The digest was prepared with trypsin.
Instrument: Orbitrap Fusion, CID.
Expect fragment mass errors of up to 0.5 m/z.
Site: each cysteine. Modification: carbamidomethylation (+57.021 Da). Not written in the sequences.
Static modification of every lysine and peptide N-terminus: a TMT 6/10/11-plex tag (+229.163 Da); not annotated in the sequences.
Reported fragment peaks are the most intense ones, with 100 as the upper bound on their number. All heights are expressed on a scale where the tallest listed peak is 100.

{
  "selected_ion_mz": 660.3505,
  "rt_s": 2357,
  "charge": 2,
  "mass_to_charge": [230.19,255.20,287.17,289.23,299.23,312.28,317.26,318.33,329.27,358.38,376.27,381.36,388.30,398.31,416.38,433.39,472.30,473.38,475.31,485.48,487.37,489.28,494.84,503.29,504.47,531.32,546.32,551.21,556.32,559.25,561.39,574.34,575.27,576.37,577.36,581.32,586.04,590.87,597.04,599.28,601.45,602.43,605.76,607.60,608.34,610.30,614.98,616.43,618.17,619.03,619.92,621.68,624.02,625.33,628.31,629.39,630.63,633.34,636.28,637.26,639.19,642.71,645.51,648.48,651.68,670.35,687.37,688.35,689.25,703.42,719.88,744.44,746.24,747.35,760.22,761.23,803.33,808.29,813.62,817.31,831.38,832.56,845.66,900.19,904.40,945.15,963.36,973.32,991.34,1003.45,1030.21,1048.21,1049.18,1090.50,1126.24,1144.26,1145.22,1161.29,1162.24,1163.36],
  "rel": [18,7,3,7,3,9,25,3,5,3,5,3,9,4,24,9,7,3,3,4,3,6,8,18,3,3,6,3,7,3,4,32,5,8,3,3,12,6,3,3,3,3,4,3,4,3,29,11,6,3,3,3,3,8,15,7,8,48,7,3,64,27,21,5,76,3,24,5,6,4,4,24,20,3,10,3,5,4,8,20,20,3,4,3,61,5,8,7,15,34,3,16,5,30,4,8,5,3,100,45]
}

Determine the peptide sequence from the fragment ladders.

At charge 2+, a precursor m/z of 660.3505 gives a neutral mass of 1318.686 Da.

With water plus a proton (19.018) as the starting point, the y ladder from the C-terminus reads:
y? 329.27: +310.25 = tentatively F + Y, or M(+15.99) + Y, order unknown
y? 489.28: +160.01 = C(+57.02)
y? 576.37: +87.09 = S
y? 633.34: +56.97 = G
y? 746.24: +112.90 = L/I
y? 817.31: +71.07 = A
y? 904.40: +87.09 = S
y? 1003.45: +99.05 = V
Last y ion to MH+: 316.24 = S with the terminal +229.16

b series, N-terminal end first, starting from the mass of a proton (1.007):
b1 317.26: +316.25 = S with the terminal +229.16
b2 416.38: +99.12 = V
b3 503.29: +86.91 = S
b4 574.34: +71.05 = A
b5 687.37: +113.03 = L/I
b6 744.44: +57.07 = G
b7 831.38: +86.94 = S
b8 991.34: +159.96 = C(+57.02)
Final b -> MH+ less water: 310.34 = tentatively F + Y, or M(+15.99) + Y, order unknown

Putting the steps together: SVSALGSC[310.25 Da]. This is not a full sequence. Each L may be isoleucine.

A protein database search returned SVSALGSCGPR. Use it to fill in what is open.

GPR weighs 310.175, for the gap of 310.25.
Total: 1318.687 Da calculated, 1318.686 Da from the precursor.

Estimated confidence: almost certain
Identified fragments:
- y2-NH3, 255.20
- a1, 289.23
- y3-NH3, 312.28
- b1, 317.26
- y3, 329.27
- a2, 388.30
- b2-H2O, 398.31
- b2, 416.38
- a3, 475.31
- y4, 489.28
- b3, 503.29
- b3 13C, 504.47
- a4, 546.32
- b4-H2O, 556.32
- b4, 574.34
- b4 13C, 575.27
- y5, 576.37
- y5 13C, 577.36
- y6, 633.34
- precursor-H2O^2+, 651.68
- b5, 687.37
- b5 13C, 688.35
- b6, 744.44
- y7, 746.24
- y7 13C, 747.35
- y8, 817.31
- b7, 831.38
- b7 13C, 832.56
- y9, 904.40
- b8, 991.34
- y10, 1003.45